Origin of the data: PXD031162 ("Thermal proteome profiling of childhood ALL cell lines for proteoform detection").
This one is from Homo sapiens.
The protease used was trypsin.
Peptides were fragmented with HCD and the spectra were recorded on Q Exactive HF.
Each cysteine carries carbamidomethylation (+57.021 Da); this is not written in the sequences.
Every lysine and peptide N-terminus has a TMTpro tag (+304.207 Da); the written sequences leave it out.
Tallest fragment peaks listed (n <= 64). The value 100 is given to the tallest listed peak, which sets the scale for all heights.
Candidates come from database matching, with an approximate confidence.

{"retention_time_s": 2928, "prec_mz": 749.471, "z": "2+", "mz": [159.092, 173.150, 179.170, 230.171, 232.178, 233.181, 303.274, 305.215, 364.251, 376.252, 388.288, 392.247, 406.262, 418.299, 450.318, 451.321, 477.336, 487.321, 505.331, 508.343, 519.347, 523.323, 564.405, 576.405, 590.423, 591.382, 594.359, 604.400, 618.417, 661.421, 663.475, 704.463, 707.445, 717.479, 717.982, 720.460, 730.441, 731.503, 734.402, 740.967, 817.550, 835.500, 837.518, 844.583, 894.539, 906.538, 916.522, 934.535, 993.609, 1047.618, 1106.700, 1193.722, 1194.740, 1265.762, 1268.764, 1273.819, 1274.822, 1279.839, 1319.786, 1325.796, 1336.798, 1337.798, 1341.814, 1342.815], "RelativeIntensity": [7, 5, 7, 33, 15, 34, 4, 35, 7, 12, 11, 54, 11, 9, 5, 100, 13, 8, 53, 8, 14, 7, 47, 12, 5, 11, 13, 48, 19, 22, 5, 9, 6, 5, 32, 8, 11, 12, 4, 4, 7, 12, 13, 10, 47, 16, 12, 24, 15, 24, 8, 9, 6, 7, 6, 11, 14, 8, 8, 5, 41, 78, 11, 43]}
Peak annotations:
y1 +K 451.32
y2 +L 564.41
y4 +SW 837.52
y5 +G 894.54
y6 +V 993.61
y7 +L 1106.70
b1 +S 392.25
b2 +L 505.33
b3 +V 604.40
b4 +G 661.42
b6 +SW 934.54
b7 +L 1047.62
b2-H2O 487.32
b5-H2O 730.44
b6-H2O 916.52
a1 364.25
a2 477.34
a3 576.41
a6 906.54
immonium W 159.09
intact tag 305.22
Assignment: SLVGSWLK
Est. probability: 98%
Modified residues: only the fixed ones | Bond coverage: 6 of 7 | Protein match: Uncharacterized protein KIAA0930 (KIAA0930, Q6ICG6) | Location: 358-365 | Precursor neutral mass: 1496.927 Da